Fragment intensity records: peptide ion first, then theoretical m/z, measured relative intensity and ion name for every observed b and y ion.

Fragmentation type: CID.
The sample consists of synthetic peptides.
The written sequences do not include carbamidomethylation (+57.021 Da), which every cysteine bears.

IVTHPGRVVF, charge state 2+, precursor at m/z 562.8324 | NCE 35
166.09;6.0 y(1), 213.16;4.0 b(2), 265.15;1.0 y(2), 314.21;2.0 b(3), 337.70;2.0 y(6)++, 381.22;5.0 b(7)++
406.23;24.0 y(7)++, 430.76;38.0 b(8)++, 451.27;16.0 b(4), 456.76;36.0 y(8)++, 480.29;57.0 b(9)++, 506.29;13.0 y(9)++
520.32;2.0 y(4), 548.32;6.0 b(5), 577.35;4.0 y(5), 674.40;100.0 y(6), 811.46;14.0 y(7), 860.51;6.0 b(8)
912.51;18.0 y(8), 959.58;16.0 b(9), 1011.57;2.0 y(9)

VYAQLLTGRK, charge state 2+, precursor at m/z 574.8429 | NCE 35
263.14;44.0 b(2), 303.21;3.0 y(2), 334.18;17.0 b(3), 344.23;4.0 y(6)++, 360.24;30.0 y(3), 408.26;13.0 y(7)++
443.78;100.0 y(8)++, 461.28;87.0 y(4), 462.23;28.0 b(4), 501.79;6.0 b(9)++, 525.31;84.0 y(9)++, 687.45;84.0 y(6)
688.40;32.0 b(6), 789.45;5.0 b(7), 815.51;42.0 y(7), 846.47;2.0 b(8), 886.55;75.0 y(8), 1002.57;18.0 b(9)
1049.61;3.0 y(9)

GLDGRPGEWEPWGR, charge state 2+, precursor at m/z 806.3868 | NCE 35
499.26;6.0 b(5), 515.27;25.0 y(4), 557.26;2.0 y(9)++, 644.32;1.0 y(5), 663.82;100.0 y(11)++, 721.33;3.0 y(12)++
782.38;9.0 b(8), 830.39;10.0 y(6), 968.46;1.0 b(9), 1016.46;1.0 y(8), 1097.50;22.0 b(10), 1113.51;21.0 y(9)
1437.65;2.0 b(13)

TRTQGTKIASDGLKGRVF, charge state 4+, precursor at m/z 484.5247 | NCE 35
166.09;4.6 y(1), 258.16;1.1 b(2), 303.69;11.5 y(5)++, 359.20;1.1 b(3), 360.23;3.4 y(6)++, 387.22;3.4 b(7)++
388.74;100.0 y(7)++, 406.21;2.3 b(12)+++, 421.26;4.6 y(3), 430.92;4.6 y(12)+++, 443.76;18.4 b(8)++, 443.91;5.7 b(13)+++
446.26;3.4 y(8)++, 478.28;26.4 y(4), 479.28;6.9 b(9)++, 487.26;1.1 b(4), 489.77;3.4 y(9)++, 505.61;2.3 b(15)+++
522.79;2.3 b(10)++, 525.29;16.1 y(10)++, 526.30;21.8 y(15)+++, 544.28;6.9 b(5), 557.65;3.4 b(16)+++, 559.98;4.6 y(16)+++
580.31;36.8 b(11)++, 581.83;47.1 y(11)++, 590.67;9.2 b(17)+++, 606.37;18.4 y(5), 608.82;5.7 b(12)++, 612.01;8.0 y(17)+++
645.33;18.4 b(6), 665.36;3.4 b(13)++, 773.43;5.7 b(7), 776.48;1.1 y(7)

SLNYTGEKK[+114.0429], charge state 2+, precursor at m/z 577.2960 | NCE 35
201.12;8.0 b(2), 261.16;20.0 y(1), 288.16;1.0 y(4)++, 315.17;19.0 b(3), 338.68;2.0 y(5)++, 389.25;28.0 y(2)
420.22;5.0 y(6)++, 447.22;3.0 b(8)++, 477.24;50.0 y(7)++, 478.23;32.0 b(4), 518.29;20.0 y(3), 533.78;26.0 y(8)++
636.30;5.0 b(6), 676.36;100.0 y(5), 765.34;12.0 b(7), 839.43;41.0 y(6), 893.44;8.0 b(8), 953.47;44.0 y(7)

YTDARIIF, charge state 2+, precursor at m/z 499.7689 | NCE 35
166.09;23.0 y(1), 265.12;27.0 b(2), 279.17;9.0 y(2), 360.69;10.0 b(6)++, 380.15;4.0 b(3), 392.25;1.0 y(3)
417.23;59.0 b(7)++, 418.24;3.0 y(7)++, 451.18;4.0 b(4), 548.36;6.0 y(4), 607.28;10.0 b(5), 619.39;11.0 y(5)
720.37;36.0 b(6), 734.42;100.0 y(6), 833.45;100.0 b(7), 835.47;14.0 y(7)

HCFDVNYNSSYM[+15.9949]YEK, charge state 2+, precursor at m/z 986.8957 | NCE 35
298.10;28.6 b(2), 439.22;21.4 y(3), 445.17;14.3 b(3), 560.19;64.3 b(4), 586.25;21.4 y(4), 659.26;50.0 b(5)
749.32;21.4 y(5), 773.30;42.8 b(6), 836.35;28.6 y(6), 918.37;50.0 y(14)++, 923.38;64.3 y(7), 936.37;57.1 b(7)
1037.42;64.3 y(8), 1050.41;28.6 b(8), 1137.44;28.6 b(9), 1200.49;57.1 y(9), 1224.47;14.3 b(10), 1314.53;100.0 y(10)
1387.54;28.6 b(11), 1413.60;57.1 y(11), 1528.63;50.0 y(12), 1534.57;21.4 b(12), 1675.69;85.7 y(13), 1826.68;21.4 b(14)
1835.73;14.3 y(14)

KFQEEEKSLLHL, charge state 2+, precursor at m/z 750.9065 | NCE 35
269.16;13.0 y(2), 276.17;3.0 b(2), 382.24;3.0 y(3), 404.23;2.0 b(3), 495.33;3.0 y(4), 503.75;1.0 b(8)++
533.27;4.0 b(4), 582.36;6.0 y(5), 613.32;4.0 y(10)++, 616.83;2.0 b(10)++, 662.31;4.0 b(5), 685.36;100.0 b(11)++
686.86;33.0 y(11)++, 710.46;10.0 y(6), 791.36;6.0 b(6), 839.50;5.0 y(7), 919.45;6.0 b(7), 968.54;6.0 y(8)
1097.58;6.0 y(9), 1119.57;5.0 b(9), 1225.64;3.0 y(10), 1232.65;25.0 b(10), 1372.71;2.0 y(11)